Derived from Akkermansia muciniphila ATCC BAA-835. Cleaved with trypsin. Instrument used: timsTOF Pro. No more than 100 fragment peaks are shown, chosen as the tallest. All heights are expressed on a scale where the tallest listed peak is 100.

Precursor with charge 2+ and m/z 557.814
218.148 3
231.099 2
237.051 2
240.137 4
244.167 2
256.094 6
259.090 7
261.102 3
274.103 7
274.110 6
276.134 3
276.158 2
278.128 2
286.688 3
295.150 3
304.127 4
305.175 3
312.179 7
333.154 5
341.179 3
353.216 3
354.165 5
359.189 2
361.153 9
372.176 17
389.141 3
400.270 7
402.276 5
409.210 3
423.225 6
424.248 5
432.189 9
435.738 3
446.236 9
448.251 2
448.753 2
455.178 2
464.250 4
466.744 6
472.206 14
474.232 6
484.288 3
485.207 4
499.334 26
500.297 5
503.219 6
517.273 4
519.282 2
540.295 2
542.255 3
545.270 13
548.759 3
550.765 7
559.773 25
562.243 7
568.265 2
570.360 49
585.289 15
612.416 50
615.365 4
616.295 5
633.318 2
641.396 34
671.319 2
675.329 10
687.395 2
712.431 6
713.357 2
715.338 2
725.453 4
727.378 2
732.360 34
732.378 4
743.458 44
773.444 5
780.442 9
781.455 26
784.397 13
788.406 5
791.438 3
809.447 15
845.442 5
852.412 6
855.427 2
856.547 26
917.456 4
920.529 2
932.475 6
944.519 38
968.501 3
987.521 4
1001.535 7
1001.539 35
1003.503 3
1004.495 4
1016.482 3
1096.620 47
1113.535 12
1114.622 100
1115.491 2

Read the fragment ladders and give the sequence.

The 2+ precursor ion, m/z 557.814, has neutral mass 1113.613 Da.

y series, C-terminal residue first, counted from water plus a proton (19.018):
y2 244.167: +225.149 = a gap that fits K + P (order open)
y3 400.270: +156.103 = R
y4 499.334: +99.064 = V
y5 612.416: +113.082 = L/I
y6 743.458: +131.042 = M
y7 856.547: +113.089 = L/I
Step from the final y ion to the whole peptide (MH+): 258.07 = perhaps E + E

b series, read from the N-terminus, starting from a proton (1.007):
b2 259.090: +258.083 = perhaps E + E
b3 372.176: +113.086 = L/I
b4 503.219: +131.043 = M
b5 616.295: +113.076 = L/I

The steps fix <gap 258.083>LMLVR<gap 225.149>, where a mass stands for residues that they leave open. Any L could be I.

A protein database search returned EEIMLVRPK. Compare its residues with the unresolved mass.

The gap of 258.083 is EE, calculated 258.085.
The gap of 225.149 is PK, calculated 225.148.
The whole peptide comes to 1113.622 Da, against 1113.613 measured.

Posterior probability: 99%
Interpreted peaks:
y2 244.167
y3 400.270
y4 499.334
y5 612.416
y6 743.458
y7 856.547
b2 259.090
b3 372.176
b4 503.219
b5 616.295
y8-H2O²⁺ 484.288
b3-H2O 354.165
b4-H2O 485.207
a2 231.099
precursor 1114.622
internal MLVR 500.297